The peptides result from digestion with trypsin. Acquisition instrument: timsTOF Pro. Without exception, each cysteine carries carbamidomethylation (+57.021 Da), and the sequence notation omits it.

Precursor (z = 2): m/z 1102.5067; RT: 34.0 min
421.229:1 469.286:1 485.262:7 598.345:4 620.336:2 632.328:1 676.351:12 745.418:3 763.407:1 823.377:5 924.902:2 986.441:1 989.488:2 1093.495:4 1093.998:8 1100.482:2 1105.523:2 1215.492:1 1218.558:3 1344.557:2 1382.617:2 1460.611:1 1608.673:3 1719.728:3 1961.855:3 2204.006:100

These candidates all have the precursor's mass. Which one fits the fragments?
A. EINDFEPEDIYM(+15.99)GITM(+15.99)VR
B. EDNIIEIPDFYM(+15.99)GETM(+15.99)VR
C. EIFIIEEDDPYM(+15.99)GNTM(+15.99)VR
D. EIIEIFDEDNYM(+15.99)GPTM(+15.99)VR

D, peptide EIIEIFDEDNYM(+15.99)GPTM(+15.99)VR. Ion matches (b and y): 2 for A, 1 for B, 6 for C and 15 for D.

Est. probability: 99%
Peak identities: y6 = 676.351, precursor-NH3(2+) = 1093.998, b4 = 485.262, y7 = 823.377, b5 = 598.345, precursor-H2O(2+) = 1093.495, y16 = 1961.855, y14 = 1719.728, b10 = 1218.558, b6 = 745.418, y9 = 1100.482, y11 = 1344.557, b8 = 989.488, y15(2+) = 924.902, y3 = 421.229, y8 = 986.441, y10 = 1215.492